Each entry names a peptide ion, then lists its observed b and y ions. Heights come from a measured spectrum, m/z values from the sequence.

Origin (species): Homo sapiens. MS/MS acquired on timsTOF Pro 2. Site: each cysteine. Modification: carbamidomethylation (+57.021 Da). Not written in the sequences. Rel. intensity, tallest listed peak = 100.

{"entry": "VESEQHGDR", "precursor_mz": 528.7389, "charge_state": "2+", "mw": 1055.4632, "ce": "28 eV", "MZ": [229.1183,316.1503,347.1674,484.2263,573.2515,612.2849,710.3104,741.3275,828.3595,882.3588,957.4020], "I": [74,65,49,46,29,25,14,42,100,33,49], "label": ["b2","b3","y3","y4","b5","y5","b6","y6","y7","b8","y8"]}

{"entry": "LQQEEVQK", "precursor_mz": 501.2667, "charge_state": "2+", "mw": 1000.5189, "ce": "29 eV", "MZ": [242.1499,275.1714,370.2085,374.2398,499.2511,503.2824,628.2937,632.3250,760.3835,888.4421], "I": [19,36,18,7,17,44,7,56,100,8], "label": ["b2","y2","b3","y3","b4","y4","b5","y5","y6","y7"]}

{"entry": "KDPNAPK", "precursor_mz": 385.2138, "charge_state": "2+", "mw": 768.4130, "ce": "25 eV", "MZ": [244.1292,244.1656,315.2027,341.1819,429.2456,455.2249,526.2620,526.2984,641.3253], "I": [18,19,34,30,34,38,32,100,69], "label": ["b2","y2","y3","b3","y4","b4","b5","y5","y6"]}

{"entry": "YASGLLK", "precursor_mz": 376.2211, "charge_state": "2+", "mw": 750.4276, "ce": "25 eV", "MZ": [260.1969,373.2809,430.3024,492.2453,517.3344,588.3715], "I": [42,36,32,77,100,94], "label": ["y2","y3","y4","b5","y5","y6"]}

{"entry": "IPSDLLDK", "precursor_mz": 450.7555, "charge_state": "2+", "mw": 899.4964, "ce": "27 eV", "MZ": [375.2238,413.2031,488.3079,526.2871,603.3348,690.3668,754.3981,787.4196], "I": [27,68,23,54,23,100,19,91], "label": ["y3","b4","y4","b5","y5","y6","b7","y7"]}

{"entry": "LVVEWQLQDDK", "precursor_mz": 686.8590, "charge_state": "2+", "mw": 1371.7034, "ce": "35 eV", "MZ": [213.1598,262.1397,312.2282,377.1667,441.2708,505.2253,618.3093,627.3501,746.3679,755.4086,868.4927,932.4472,1061.4899,1160.5582], "I": [54,13,22,84,54,100,57,29,38,39,48,80,67,33], "label": ["b2","y2","b3","y3","b4","y4","y5","b5","y6","b6","b7","y7","y8","y9"]}

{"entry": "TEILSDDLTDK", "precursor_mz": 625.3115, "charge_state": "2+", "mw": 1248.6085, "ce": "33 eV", "MZ": [231.0975,344.1816,476.2715,591.2985,706.3254,793.3574,906.4415,1019.5255,1148.5681], "I": [100,36,14,16,58,41,55,33,35], "label": ["b2","b3","y4","y5","y6","y7","y8","y9","y10"]}

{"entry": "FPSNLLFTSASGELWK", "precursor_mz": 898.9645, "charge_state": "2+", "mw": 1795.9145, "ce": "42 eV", "MZ": [245.1284,332.1605,333.1921,446.2034,446.2762,559.2875,575.3188,632.3402,672.3715,719.3723,790.4094,819.4399,877.4414,920.4876,978.4891,1007.5197,1125.5575,1165.5887,1238.6416,1351.6528,1552.8005], "I": [24,50,58,30,5,67,12,18,100,30,35,28,15,12,6,5,12,5,6,16,6], "label": ["b2","b3","y2","b4","y3","b5","y4","y5","b6","y6","y7","b7","y8","b8","y9","b9","y10","b11","y11","b13","y14"]}

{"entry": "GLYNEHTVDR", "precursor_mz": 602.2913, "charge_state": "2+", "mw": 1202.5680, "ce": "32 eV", "MZ": [290.1459,334.1761,389.2143,448.2191,490.2620,577.2617,627.3209,714.3206,756.3635,870.4064,914.4366,1029.4636,1033.4697], "I": [25,62,46,44,49,38,100,43,58,89,56,44,45], "label": ["y2","b3","y3","b4","y4","b5","y5","b6","y6","y7","b8","b9","y8"]}

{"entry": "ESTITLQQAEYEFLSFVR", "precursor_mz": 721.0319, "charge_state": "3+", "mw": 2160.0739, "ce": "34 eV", "MZ": [508.2878,621.3719,645.3454,768.4403,897.4828,901.4625,1060.5463], "I": [27,71,71,24,93,24,100], "label": ["y4","y5","b6","y6","y7","b8","y8"]}

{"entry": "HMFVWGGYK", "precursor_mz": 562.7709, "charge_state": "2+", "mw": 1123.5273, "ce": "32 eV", "MZ": [269.1067,367.1976,416.1751,424.2191,515.2435,610.2984,709.3668,856.4352], "I": [62,100,40,66,19,21,19,43], "label": ["b2","y3","b3","y4","b4","y5","y6","y7"]}

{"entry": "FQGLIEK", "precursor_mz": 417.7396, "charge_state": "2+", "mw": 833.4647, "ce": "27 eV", "MZ": [276.1343,276.1554,333.1557,389.2395,446.2398,502.3235,559.3239,559.3450,687.4036,688.3665], "I": [22,62,34,48,14,19,26,100,36,16], "label": ["b2","y2","b3","y3","b4","y4","b5","y5","y6","b6"]}

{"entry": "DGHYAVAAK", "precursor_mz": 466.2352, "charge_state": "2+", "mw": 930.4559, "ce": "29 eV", "MZ": [218.1499,289.1870,310.1146,388.2554,459.2926,473.1779,544.2150,622.3559,643.2834,714.3206,759.4148,785.3577], "I": [17,26,88,37,51,68,100,71,46,33,3,15], "label": ["y2","y3","b3","y4","y5","b4","b5","y6","b6","b7","y7","b8"]}